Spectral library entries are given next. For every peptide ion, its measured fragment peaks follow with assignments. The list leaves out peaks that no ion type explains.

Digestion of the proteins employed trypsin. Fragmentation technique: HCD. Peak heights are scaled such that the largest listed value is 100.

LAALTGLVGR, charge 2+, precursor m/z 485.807
* 112.087; 2 = Imm-R-NH3
* 115.087; 2 = int AA-CO
* 143.081; 3 = int AA
* 143.118; 1 = int GL-CO
* 157.134; 65 = a2
* 158.093; 3 = y1-NH3
* 171.113; 2 = int GL
* 175.119; 7 = y1
* 185.129; 83 = b2
* 187.144; 2 = int LT-CO
* 215.114; 3 = y2-NH3
* 215.139; 4 = int LT
* 232.141; 7 = y2
* 254.150; 1 = int LTG-H2O
* 256.166; 50 = b3
* 268.166; 2 = int ALT-H2O
* 270.182; 2 = int GLV
* 272.161; 6 = int LTG
* 286.177; 4 = int ALT
* 314.182; 4 = y3-NH3
* 331.209; 6 = y3
* 343.198; 1 = int ALTG
* 349.222; 5 = y7-H2O++
* 371.227; 2 = int TGLV
* 384.740; 5 = y8-H2O++
* 420.258; 2 = y9-H2O++
* 444.293; 4 = y4
* 501.315; 45 = y5
* 584.351; 3 = y6-H2O
* 585.337; 1 = y6-NH3
* 602.363; 100 = y6
* 697.436; 3 = y7-H2O
* 715.446; 39 = y7
* 768.473; 5 = y8-H2O
* 786.484; 76 = y8
* 839.509; 2 = y9-H2O
* 857.521; 35 = y9
Reliability: high, 99%